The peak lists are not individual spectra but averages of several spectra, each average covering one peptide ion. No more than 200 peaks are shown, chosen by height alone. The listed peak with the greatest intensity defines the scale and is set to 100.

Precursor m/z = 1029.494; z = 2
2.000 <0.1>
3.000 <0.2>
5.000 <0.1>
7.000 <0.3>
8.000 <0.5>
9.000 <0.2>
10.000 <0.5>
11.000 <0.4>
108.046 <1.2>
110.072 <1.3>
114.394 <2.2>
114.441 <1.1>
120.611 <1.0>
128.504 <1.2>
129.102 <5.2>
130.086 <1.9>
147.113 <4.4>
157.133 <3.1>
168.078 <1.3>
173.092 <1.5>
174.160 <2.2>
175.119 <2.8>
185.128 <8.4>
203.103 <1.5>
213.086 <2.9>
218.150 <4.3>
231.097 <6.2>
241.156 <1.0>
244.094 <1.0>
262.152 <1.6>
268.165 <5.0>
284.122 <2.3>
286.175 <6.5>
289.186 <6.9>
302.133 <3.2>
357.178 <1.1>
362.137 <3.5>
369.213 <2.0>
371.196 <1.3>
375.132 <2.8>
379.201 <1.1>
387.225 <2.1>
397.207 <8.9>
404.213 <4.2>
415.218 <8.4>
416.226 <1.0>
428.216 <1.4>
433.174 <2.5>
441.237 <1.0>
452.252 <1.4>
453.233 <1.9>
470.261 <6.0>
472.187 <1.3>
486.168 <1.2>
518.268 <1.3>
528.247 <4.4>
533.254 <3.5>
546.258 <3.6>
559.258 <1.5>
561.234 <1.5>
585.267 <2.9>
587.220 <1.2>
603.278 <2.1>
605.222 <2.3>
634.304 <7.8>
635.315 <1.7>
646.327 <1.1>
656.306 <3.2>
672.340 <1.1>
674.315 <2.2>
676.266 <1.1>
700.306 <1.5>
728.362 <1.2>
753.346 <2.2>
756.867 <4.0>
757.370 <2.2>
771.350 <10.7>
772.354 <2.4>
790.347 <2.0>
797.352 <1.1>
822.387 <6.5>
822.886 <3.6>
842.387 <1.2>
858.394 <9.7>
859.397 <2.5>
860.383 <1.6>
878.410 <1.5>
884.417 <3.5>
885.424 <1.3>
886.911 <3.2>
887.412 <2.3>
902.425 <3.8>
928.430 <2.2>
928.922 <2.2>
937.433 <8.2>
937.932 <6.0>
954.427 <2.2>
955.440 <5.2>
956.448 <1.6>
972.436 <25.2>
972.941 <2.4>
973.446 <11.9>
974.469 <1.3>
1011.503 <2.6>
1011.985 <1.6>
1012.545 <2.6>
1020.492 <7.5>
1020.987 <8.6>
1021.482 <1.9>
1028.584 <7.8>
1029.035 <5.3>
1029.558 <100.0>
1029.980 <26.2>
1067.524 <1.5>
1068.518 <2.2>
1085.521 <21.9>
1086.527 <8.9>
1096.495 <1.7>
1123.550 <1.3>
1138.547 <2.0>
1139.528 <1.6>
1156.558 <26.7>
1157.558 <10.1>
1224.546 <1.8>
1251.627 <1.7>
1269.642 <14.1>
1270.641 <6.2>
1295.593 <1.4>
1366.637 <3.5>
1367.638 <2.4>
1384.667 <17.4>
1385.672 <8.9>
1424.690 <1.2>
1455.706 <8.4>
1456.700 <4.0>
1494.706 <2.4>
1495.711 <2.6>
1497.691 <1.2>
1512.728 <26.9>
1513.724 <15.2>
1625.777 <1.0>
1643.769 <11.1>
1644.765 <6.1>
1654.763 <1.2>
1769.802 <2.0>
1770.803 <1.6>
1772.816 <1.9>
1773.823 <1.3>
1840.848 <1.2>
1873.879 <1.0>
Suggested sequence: LATEMGADLAINSHTEDAAK
Match probability: 0.99
Mods: none
Theoretical neutral mass: 2056.9735 Da
Explained intensity: 66%
Order not fixed by the main ion series: L1-A2, S13-H14
Peak assignments: 147.113 -> y1, 218.150 -> y2, 289.186 -> y3, 404.213 -> y4, 533.254 -> y5, 634.304 -> y6, 858.394 -> y8, 972.436 -> y9, 1085.521 -> y10, 1156.558 -> y11, 1269.642 -> y12, 1384.667 -> y13, 1455.706 -> y14, 728.362 -> y14²⁺, 1512.728 -> y15, 756.867 -> y15²⁺, 1643.769 -> y16, 822.387 -> y16²⁺, 1772.816 -> y17, 886.911 -> y17²⁺, 937.433 -> y18²⁺, 185.128 -> b2, 286.175 -> b3, 415.218 -> b4, 546.258 -> b5, 603.278 -> b6, 674.315 -> b7, 902.425 -> b9, 1424.690 -> b14, 1654.763 -> b16, 1769.802 -> b17, 1840.848 -> b18, 129.102 -> y1-H2O, 130.086 -> y1-NH3, 753.346 -> y7-H2O, 954.427 -> y9-H2O, 1138.547 -> y11-H2O, 1139.528 -> y11-NH3, 1251.627 -> y12-H2O, 1494.706 -> y15-H2O, 1495.711 -> y15-NH3, 928.430 -> y18-H2O²⁺, 268.165 -> b3-H2O, 397.207 -> b4-H2O, 528.247 -> b5-H2O, 585.267 -> b6-H2O, 656.306 -> b7-H2O, 884.417 -> b9-H2O, 157.133 -> a2, 387.225 -> a4, 518.268 -> a5, 646.327 -> a7, 1020.492 -> parent-H2O²⁺, 173.092 -> internal AT, 203.103 -> internal TE-CO, 213.086 -> internal TE-H2O, 231.097 -> internal TE, 244.094 -> internal GAD, 284.122 -> internal ATE-H2O, 302.133 -> internal ATE, 357.178 -> internal GADL, 362.137 -> internal TEM, 371.196 -> internal ADLA, 375.132 -> internal MGAD, 433.174 -> internal ATEM, 110.072 -> imm H, 416.226 -> b4 iso1, 635.315 -> y6 iso1, 757.370 -> y15²⁺ iso1, 822.886 -> y16²⁺ iso1, 859.397 -> y8 iso1, 885.424 -> b9-H2O iso1, 887.412 -> y17²⁺ iso1, 928.922 -> y18-H2O²⁺ iso1, 937.932 -> y18²⁺ iso1, 973.446 -> y9 iso1, 1020.987 -> parent-H2O²⁺ iso1, 1021.482 -> parent-H2O²⁺ iso2, 1086.527 -> y10 iso1, 1157.558 -> y11 iso1, 1270.641 -> y12 iso1, 1385.672 -> y13 iso1, 1456.700 -> y14 iso1, 1513.724 -> y15 iso1, 1644.765 -> y16 iso1, 1770.803 -> b17 iso1, 1773.823 -> y17 iso1

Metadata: The sample derives from Escherichia coli. The data were collected using HCD fragmentation.